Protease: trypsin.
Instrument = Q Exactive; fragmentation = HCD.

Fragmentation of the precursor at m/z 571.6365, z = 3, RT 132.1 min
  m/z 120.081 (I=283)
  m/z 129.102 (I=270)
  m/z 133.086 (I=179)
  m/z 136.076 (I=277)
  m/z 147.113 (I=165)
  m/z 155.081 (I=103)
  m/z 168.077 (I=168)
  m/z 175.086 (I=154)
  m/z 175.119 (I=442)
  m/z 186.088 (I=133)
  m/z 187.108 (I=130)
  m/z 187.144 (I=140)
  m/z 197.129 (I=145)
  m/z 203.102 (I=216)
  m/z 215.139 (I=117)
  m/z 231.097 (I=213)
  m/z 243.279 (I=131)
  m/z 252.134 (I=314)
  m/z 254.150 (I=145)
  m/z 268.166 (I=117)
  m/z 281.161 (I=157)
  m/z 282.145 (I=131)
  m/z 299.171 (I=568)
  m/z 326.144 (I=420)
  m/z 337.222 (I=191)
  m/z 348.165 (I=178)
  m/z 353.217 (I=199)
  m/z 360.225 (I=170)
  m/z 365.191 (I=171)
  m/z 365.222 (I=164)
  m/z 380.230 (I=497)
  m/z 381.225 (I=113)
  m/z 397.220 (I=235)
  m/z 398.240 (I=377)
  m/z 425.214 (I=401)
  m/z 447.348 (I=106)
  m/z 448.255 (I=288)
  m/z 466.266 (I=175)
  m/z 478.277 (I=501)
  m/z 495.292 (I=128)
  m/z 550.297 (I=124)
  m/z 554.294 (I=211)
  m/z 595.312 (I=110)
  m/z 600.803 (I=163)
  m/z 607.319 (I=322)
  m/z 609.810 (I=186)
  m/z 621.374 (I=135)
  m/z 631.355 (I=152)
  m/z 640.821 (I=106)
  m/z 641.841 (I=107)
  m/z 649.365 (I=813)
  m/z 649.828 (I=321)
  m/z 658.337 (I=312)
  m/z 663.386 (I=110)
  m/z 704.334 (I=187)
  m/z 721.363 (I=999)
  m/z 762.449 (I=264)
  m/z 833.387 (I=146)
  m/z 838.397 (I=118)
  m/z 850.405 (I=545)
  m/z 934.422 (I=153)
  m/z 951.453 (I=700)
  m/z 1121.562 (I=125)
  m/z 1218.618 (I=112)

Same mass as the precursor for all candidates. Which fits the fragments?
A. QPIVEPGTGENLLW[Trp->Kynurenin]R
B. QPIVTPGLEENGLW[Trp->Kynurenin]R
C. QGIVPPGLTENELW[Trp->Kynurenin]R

C. Matched b and y ion counts: 3 for A, 3 for B and 17 for C.

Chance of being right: 90%
Peaks accounted for: 155.081: int PG | 168.077: b2-H2O | 175.119: y1 | 186.088: b2 | 187.144: int LT-CO | 197.129: int VP | 203.102: int TE-CO | 215.139: int LT | 231.097: int TE | 252.134: int PPG | 268.166: int PGL | 281.161: b3-H2O | 282.145: b3-NH3 | 299.171: b3 | 348.165: y2-NH3 | 365.191: y2 | 380.230: b4-H2O | 398.240: b4 | 466.266: int PPGLT | 478.277: y3 | 495.292: b5 | 595.312: int PPGLTE | 600.803: y10-H2O++ | 607.319: y4 | 609.810: y10++ | 621.374: a7 | 631.355: b7-H2O | 649.365: b7 | 649.828: y11-NH3++ | 658.337: y11++ | 704.334: y5-NH3 | 721.363: y5 | 762.449: b8 | 850.405: y6 | 934.422: y7-NH3 | 951.453: y7 | 1121.562: y9 | 1218.618: y10